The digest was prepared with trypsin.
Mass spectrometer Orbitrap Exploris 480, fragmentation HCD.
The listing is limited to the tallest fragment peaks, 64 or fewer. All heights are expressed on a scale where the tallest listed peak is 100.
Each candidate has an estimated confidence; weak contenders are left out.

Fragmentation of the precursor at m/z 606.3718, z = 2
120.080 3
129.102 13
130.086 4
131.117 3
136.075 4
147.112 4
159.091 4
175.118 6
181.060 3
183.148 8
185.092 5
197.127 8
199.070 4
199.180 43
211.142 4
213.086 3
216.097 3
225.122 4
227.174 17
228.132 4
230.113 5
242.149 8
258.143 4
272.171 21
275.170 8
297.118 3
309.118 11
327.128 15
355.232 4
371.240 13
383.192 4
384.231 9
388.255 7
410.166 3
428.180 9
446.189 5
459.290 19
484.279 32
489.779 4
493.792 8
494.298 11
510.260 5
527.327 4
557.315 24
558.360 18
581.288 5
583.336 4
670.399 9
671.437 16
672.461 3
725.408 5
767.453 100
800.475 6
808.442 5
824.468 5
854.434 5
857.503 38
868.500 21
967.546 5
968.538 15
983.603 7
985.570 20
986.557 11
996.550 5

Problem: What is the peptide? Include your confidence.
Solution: LLQGEIVALQK (prob. 99%)

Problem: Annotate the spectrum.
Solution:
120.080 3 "?"
129.102 13 "y1-H2O"
130.086 4 "y1-NH3"
131.117 3 "?"
136.075 4 "?"
147.112 4 "y1"
159.091 4 "?"
175.118 6 "?"
181.060 3 "?"
183.148 8 "?"
185.092 5 "?"
197.127 8 "?"
199.070 4 "?"
199.180 43 "a2"
211.142 4 "?"
213.086 3 "?"
216.097 3 "?"
225.122 4 "?"
227.174 17 "b2"
228.132 4 "?"
230.113 5 "?"
242.149 8 "?"
258.143 4 "y2-NH3"
272.171 21 "?"
275.170 8 "y2"
297.118 3 "?"
309.118 11 "?"
327.128 15 "?"
355.232 4 "b3"
371.240 13 "?"
383.192 4 "?"
384.231 9 "?"
388.255 7 "y3"
410.166 3 "?"
428.180 9 "?"
446.189 5 "?"
459.290 19 "y4"
484.279 32 "y9-H2O^2+"
489.779 4 "?"
493.792 8 "?"
494.298 11 "?"
510.260 5 "?"
527.327 4 "?"
557.315 24 "?"
558.360 18 "y5"
581.288 5 "?"
583.336 4 "?"
670.399 9 "?"
671.437 16 "y6"
672.461 3 "?"
725.408 5 "?"
767.453 100 "?"
800.475 6 "y7"
808.442 5 "?"
824.468 5 "?"
854.434 5 "?"
857.503 38 "y8"
868.500 21 "?"
967.546 5 "y9-H2O"
968.538 15 "y9-NH3"
983.603 7 "?"
985.570 20 "y9"
986.557 11 "?"
996.550 5 "?"

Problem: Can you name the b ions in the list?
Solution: b2 and b3.

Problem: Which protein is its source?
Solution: Kinesin motor domain-containing protein (klp-18, G5EBX0), residues 558 to 568; number of other genes with the same peptide: 2.

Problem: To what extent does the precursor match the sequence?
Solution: Calc. m/z 606.3715, error +0.4 ppm.

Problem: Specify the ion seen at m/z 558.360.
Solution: The peak at m/z 558.360 belongs to y5, i.e. the last 5 residues (VALQK), charge 1+.